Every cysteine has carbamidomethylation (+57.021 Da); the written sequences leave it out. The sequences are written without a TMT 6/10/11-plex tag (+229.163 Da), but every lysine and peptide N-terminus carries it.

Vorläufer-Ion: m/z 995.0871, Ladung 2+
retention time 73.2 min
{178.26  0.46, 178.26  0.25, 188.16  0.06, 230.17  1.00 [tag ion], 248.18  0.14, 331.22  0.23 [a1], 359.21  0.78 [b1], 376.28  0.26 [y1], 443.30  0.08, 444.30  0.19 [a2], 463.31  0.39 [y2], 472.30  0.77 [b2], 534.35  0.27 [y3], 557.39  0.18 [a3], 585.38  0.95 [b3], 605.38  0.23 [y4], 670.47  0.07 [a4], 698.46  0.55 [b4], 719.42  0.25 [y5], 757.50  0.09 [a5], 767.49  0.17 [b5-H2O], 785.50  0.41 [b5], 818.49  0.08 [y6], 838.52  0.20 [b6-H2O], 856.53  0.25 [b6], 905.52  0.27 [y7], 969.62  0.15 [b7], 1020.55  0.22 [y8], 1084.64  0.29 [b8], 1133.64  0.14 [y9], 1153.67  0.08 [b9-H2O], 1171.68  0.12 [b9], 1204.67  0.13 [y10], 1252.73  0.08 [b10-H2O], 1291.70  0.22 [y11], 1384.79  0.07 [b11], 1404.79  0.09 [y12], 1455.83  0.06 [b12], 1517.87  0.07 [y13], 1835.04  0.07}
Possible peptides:
* ELLLSAIDSVNAASK (0.99)
Modifications: only the fixed ones
Elemental formula: C82[13C]8H155N19[15N]2O28
Theoretical neutral mass: 1988.1560 Da
Mass error: +1.9 ppm
Intensity explained: 90%
Bonds covered: 14 of 14
Protein match: Nucleolar protein 1 (Nop2, G3GUM9)
Residues: 475-489
Taxon: Cricetulus griseus
Residues the ladder does not order: none

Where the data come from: In terms of species, the sample is from Cricetulus griseus. Proteolysis: trypsin. For these measurements the instrument was Orbitrap Fusion Lumos and fragmentation was done by HCD.